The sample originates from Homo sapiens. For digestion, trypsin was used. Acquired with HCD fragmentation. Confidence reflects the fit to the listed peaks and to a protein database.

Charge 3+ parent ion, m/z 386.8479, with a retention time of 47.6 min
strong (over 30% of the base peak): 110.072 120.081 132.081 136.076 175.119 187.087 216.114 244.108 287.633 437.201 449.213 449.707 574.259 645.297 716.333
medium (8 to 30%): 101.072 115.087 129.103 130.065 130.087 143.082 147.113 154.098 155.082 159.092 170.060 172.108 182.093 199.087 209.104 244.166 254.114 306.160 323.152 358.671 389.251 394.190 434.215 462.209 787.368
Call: GWQAAAHMMR, 0.99
Chemical formula: C49H75N17O12S2 | Monoisotopic mass: 1157.5223 Da | Precursor mass error: -0.3 ppm | Explained intensity: 58% | Backbone bonds with an ion: 8 of 9 | Observed mass: 1157.522 Da | Stretches of unproven order: G1-W2
Peak annotations: 101.07 [imm(Q)], 110.07 [imm(H)], 115.09 [int. AA-CO], 143.08 [int. AA], 159.09 [imm(W)], 175.12 [y(1)], 209.10 [int. AH], 216.11 [a(2)], 244.11 [b(2)], 287.63 [y(4)++], 306.16 [y(2)], 323.15 [y(5)++], 358.67 [y(6)++], 394.19 [y(7)++], 437.20 [y(3)], 449.71 [y(8)-NH3++], 574.26 [y(4)], 645.30 [y(5)], 716.33 [y(6)], 787.37 [y(7)]